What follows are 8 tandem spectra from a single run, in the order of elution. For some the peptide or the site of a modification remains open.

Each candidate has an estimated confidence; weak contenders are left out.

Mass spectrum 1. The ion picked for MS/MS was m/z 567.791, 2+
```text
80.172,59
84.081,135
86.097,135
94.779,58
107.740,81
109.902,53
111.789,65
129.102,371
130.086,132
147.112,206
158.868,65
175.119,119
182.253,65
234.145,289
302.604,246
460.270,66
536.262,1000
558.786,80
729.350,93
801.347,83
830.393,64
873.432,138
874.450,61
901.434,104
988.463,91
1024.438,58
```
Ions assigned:
147.112 → y1
234.145 → y2
729.350 → b6
830.393 → b7
901.434 → b8
988.463 → b9
129.102 → y1-H2O
130.086 → y1-NH3
558.786 → parent-H2O^2
84.081 → Imm-K-NH3
86.097 → Imm-L/I
Top hit: SQDRLETASK [90%]
Modifications: none
Elemental formula: C45H79N15O19

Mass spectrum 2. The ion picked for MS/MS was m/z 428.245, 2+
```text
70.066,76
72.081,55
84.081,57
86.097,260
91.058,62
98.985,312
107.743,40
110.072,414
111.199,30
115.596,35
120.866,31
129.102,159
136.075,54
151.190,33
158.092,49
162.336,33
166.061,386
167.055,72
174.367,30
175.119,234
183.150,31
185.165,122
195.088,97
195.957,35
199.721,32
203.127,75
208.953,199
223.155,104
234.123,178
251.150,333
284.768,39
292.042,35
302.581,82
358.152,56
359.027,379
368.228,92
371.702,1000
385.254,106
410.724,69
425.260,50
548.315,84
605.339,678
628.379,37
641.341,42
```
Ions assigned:
175.119 → y1
385.254 → y3
548.315 → y4
605.339 → y5
371.702 → y6^2
251.150 → b2
158.092 → y1-NH3
368.228 → y3-NH3
223.155 → a2
195.088 → int. HG
358.152 → int. HGY
70.066 → Imm-P
86.097 → Imm-L/I
110.072 → Imm-H
136.075 → Imm-Y
Top hit: IHGYPLR [90%]
Modifications: none
Elemental formula: C40H62N12O9

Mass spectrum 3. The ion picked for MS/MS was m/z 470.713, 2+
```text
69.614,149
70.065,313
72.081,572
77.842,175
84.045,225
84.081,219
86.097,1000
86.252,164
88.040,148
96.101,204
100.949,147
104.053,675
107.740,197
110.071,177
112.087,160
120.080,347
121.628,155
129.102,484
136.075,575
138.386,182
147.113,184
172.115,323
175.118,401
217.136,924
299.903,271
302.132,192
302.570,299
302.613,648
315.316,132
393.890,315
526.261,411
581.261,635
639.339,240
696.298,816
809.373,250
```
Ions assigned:
175.118 → y1
581.261 → y4
696.298 → y5
809.373 → y6
217.136 → a2
84.045 → Imm-E-H2O
86.097 → Imm-L/I
88.040 → Imm-D
104.053 → Imm-M
112.087 → Imm-R-NH3
136.075 → Imm-Y
Top hit: MLDYNER [80%]

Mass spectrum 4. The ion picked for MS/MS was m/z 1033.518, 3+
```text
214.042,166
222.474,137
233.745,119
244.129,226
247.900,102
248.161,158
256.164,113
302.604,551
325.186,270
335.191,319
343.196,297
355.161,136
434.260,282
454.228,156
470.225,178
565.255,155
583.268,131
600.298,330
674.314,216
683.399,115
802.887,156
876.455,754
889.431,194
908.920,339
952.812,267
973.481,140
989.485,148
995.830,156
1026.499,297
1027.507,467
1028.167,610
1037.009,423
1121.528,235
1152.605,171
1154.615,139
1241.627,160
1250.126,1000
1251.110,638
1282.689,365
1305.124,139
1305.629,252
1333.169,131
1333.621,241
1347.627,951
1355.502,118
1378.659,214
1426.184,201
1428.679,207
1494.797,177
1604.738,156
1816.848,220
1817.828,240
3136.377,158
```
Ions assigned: none
Top hit: not identified

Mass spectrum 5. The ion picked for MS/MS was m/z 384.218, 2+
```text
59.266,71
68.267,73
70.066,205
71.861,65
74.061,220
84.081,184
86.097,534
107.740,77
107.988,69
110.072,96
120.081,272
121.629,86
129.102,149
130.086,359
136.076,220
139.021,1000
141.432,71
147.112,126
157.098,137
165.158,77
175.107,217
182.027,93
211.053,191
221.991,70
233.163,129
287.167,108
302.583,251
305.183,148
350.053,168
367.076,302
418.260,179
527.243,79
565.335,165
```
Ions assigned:
147.112 → y1
305.183 → y3
418.260 → y4
565.335 → y5
129.102 → y1-H2O
130.086 → y1-NH3
287.167 → y3-H2O
74.061 → a1
175.107 → a2
84.081 → Imm-K-NH3
86.097 → Imm-L/I
120.081 → Imm-F
Top hit: TTFLGTK [85%]
Modifications: none
Elemental formula: C35H58N8O11

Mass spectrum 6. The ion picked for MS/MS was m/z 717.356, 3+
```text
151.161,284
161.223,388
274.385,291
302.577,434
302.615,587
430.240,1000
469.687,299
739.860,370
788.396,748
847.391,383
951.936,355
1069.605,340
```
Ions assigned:
430.240 → y4
739.860 → y14^2
788.396 → y15^2
Top hit: GIDTSTPPPASPVRDNDPSAR [60%]

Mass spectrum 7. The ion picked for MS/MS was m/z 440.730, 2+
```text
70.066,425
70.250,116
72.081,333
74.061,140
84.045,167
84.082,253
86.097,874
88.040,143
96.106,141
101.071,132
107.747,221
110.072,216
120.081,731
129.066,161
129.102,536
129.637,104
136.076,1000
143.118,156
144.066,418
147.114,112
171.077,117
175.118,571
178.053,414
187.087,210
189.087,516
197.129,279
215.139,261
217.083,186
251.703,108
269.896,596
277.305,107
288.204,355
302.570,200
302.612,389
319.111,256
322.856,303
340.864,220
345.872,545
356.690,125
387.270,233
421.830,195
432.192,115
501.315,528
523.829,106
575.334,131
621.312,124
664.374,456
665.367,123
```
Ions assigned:
175.118 → y1
288.204 → y2
387.270 → y3
501.315 → y4
664.374 → y5
217.083 → b2
88.040 → a1
189.087 → a2
72.081 → Imm-V
74.061 → Imm-T
86.097 → Imm-L/I
136.076 → Imm-Y
Top hit: DTYNVLR [85%]
Modifications: none
Elemental formula: C38H61N11O13

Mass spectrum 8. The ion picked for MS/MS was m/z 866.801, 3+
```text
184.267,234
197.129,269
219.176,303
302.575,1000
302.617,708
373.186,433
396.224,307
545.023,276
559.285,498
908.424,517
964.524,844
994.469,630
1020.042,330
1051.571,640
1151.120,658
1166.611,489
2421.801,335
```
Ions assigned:
559.285 → y5
1051.571 → y10
964.524 → y18^2
396.224 → b4
373.186 → y3-H2O
1020.042 → y19-NH3^2
Top hit: GLQPFQPGPNHFVKPGKPLPATDR [60%]

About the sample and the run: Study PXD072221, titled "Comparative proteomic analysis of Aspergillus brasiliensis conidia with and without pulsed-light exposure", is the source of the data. This sample is of Aspergillus brasiliensis CBS 101740 origin. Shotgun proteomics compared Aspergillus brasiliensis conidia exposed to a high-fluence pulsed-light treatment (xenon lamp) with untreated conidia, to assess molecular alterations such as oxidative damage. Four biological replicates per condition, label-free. Recorded for this sample: strain: CBS 101740; material: conidia; treatment: untreated control; dose: 0 J/cm2. For digestion, trypsin was used. Analysis was carried out on Q Exactive HF.